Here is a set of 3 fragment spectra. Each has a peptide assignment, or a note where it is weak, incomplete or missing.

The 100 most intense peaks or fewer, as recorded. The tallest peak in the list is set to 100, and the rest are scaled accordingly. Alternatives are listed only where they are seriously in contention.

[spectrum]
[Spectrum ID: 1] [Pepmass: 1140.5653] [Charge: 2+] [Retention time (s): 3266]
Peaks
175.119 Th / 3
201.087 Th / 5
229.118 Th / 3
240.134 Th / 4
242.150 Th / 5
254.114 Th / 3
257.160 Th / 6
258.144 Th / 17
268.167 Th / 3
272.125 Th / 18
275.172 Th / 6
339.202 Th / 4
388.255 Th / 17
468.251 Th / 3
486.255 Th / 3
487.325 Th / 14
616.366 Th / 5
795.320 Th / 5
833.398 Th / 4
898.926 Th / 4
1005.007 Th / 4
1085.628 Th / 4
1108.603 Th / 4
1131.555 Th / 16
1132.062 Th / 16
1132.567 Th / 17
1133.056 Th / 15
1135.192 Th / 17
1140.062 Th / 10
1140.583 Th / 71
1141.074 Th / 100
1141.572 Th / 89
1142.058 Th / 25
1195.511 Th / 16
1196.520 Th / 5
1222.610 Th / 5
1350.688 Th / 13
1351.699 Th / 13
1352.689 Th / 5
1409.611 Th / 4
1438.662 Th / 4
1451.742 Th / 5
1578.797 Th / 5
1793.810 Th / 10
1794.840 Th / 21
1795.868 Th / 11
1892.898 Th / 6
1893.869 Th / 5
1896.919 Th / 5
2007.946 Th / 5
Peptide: EAALTSEEVGADLEQVEVLQK and a sodium ion in place of a proton (+21.982 Da), position not fixed by the fragments
Conf.: 90%
From protein: Spectrin alpha chain, non-erythrocytic 1 (SPTAN1, Q13813)
Fragment ions:
275.172	y2+
388.255	y3+
487.325	y4+
616.366	y5+
1085.628	y9+
1350.688	y12+
1578.797	y14+
1005.007	y18++
201.087	b2+
272.125	b3+
486.255	b5+
1195.511	b12+
1793.810	b17+
257.160	y2-H2O+
258.144	y2-NH3+
254.114	b3-H2O+
468.251	b5-H2O+
1131.555	precursor-H2O++
229.118	internal EV
242.150	internal LQ
1132.062	precursor-H2O++ iso1
1132.567	precursor-H2O++ iso2
1196.520	b12+ iso1
1351.699	y12+ iso1

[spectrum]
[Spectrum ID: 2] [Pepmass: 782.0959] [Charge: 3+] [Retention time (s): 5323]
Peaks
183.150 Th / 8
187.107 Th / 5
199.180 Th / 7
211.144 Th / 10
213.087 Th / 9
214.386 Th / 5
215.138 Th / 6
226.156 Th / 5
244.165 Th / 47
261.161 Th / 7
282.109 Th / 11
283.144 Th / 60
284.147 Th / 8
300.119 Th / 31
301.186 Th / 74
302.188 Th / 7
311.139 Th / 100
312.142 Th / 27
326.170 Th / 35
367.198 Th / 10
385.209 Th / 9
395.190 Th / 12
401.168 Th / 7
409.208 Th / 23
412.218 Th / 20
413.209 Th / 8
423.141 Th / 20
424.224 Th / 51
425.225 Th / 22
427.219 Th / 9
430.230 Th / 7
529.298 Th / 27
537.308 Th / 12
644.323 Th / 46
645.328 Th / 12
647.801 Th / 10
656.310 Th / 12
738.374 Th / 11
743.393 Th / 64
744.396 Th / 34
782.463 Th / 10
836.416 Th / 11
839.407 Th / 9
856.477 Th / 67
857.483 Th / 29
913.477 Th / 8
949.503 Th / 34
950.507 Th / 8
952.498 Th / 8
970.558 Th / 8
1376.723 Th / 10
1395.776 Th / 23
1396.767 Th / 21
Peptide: YFILPDSLPLDTLLVDVE(cam)PK
Conf.: 65%
Also possible: YFILPDSLPLDTLLVDVEPK(cam) (prob. 5%); something else (prob. 30%)
The doubt is over which residue is modified.
Fragment ions (first sequence):
244.165	y2+
430.230	y3+
529.298	y4+
644.323	y5+
743.393	y6+
856.477	y7+
1395.776	y12+
311.139	b2+
424.224	b3+
537.308	b4+
836.416	b7+
949.503	b8+
226.156	y2-H2O+
412.218	y3-H2O+
283.144	a2+
183.150	internal LP-CO
211.144	internal LP
213.087	internal PD
215.138	internal TL
261.161	internal FI
282.109	internal PDS-H2O
300.119	internal PDS
326.170	internal LPD
401.168	internal DVE(cam)
427.219	internal PLDT
284.147	a2+ iso1
312.142	b2+ iso1
425.225	b3+ iso1
645.328	y5+ iso1
744.396	y6+ iso1
857.483	y7+ iso1
950.507	b8+ iso1
1396.767	y12+ iso1

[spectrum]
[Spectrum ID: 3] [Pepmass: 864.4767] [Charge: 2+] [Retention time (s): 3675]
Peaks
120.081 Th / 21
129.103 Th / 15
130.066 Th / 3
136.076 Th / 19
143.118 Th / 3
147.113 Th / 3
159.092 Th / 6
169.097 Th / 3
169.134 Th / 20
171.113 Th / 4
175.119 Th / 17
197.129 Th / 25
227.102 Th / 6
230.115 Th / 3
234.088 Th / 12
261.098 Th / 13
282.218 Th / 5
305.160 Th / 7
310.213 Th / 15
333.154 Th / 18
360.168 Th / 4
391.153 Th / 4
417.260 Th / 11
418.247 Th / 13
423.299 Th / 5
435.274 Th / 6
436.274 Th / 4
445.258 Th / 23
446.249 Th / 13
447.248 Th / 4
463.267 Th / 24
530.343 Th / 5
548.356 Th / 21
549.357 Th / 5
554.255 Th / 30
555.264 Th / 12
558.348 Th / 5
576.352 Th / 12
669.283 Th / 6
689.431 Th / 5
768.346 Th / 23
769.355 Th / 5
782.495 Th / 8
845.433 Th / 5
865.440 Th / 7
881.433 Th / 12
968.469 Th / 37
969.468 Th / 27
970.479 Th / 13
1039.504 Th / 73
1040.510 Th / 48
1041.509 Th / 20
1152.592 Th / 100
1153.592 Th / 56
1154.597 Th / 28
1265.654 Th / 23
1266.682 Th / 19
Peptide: LH(ox)PVILASIVDSYER
Conf.: 65%
Also possible: LHP(ox)VILASIVDSYER (prob. 10%); something else (prob. 25%)
The doubt is over which residue is modified.
Fragment ions (first sequence):
175.119	y1+
554.255	y4+
669.283	y5+
768.346	y6+
881.433	y7+
968.469	y8+
1039.504	y9+
1152.592	y10+
1265.654	y11+
463.267	b4+
576.352	b5+
689.431	b6+
445.258	b4-H2O+
558.348	b5-H2O+
435.274	a4+
548.356	a5+
169.134	internal PV-CO
197.129	internal PV
310.213	internal PVI
423.299	internal PVIL
136.076	immonium Y
549.357	a5+ iso1
769.355	y6+ iso1
969.468	y8+ iso1
970.479	y8+ iso2
1040.510	y9+ iso1
1041.509	y9+ iso2
1153.592	y10+ iso1
1154.597	y10+ iso2

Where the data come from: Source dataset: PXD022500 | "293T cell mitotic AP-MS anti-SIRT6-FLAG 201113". The sample originates from Homo sapiens. Sample details: strain: HEK293T; material: cells; treatment: paclitaxel (mitotic arrest); time: mitosis; medium: DMEM with 10% fetal bovine serum; extract: anti-FLAG immunoprecipitation, in-gel digest. Protease used: trypsin. The peptide ions were fragmented by HCD; the mass spectrometer was Q Exactive HF.